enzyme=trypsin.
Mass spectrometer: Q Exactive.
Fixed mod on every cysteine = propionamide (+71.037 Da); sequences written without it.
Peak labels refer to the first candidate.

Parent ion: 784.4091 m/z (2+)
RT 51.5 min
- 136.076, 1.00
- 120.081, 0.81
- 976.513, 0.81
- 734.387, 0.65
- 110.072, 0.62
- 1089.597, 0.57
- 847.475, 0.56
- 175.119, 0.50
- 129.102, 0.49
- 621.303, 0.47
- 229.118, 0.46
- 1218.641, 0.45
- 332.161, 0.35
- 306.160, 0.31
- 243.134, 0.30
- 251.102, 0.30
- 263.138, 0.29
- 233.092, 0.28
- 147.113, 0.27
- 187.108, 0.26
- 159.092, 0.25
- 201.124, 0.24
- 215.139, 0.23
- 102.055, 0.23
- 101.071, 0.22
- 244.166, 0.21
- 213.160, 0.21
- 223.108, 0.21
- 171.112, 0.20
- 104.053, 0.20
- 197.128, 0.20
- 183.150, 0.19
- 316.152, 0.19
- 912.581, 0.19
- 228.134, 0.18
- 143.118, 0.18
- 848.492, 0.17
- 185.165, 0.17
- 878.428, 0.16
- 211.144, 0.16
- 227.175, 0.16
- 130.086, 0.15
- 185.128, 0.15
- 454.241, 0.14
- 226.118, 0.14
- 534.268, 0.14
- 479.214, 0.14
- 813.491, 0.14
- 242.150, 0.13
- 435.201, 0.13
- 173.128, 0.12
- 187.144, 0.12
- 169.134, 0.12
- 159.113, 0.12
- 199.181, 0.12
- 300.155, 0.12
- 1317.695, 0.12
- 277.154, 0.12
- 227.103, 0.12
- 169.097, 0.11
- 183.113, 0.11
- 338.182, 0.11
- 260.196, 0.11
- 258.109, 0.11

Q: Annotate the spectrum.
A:
102.055	immonium E
104.053	immonium M
136.076	immonium Y
159.113	internal SV-CO
169.097	internal SV-H2O
173.128	internal IS-CO
175.119	y1
183.113	internal IS-H2O
187.108	internal SV
199.181	internal II-CO
201.124	internal IS
215.139	internal EL-CO
223.108	a2
227.175	internal II
229.118	internal VE
233.092	b2-H2O
243.134	internal EL
251.102	b2
306.160	y2
316.152	internal SVE
332.161	b3-H2O
435.201	y3
479.214	b4
534.268	y4
621.303	y5
734.387	y6
847.475	y7
976.513	y8
1089.597	y9
1218.641	y10

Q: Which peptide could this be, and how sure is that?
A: {"YSVELEIISVEMR": "99%"}

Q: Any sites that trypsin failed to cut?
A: No.

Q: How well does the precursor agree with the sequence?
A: +4.7 ppm, based on a calculated m/z of 784.4054.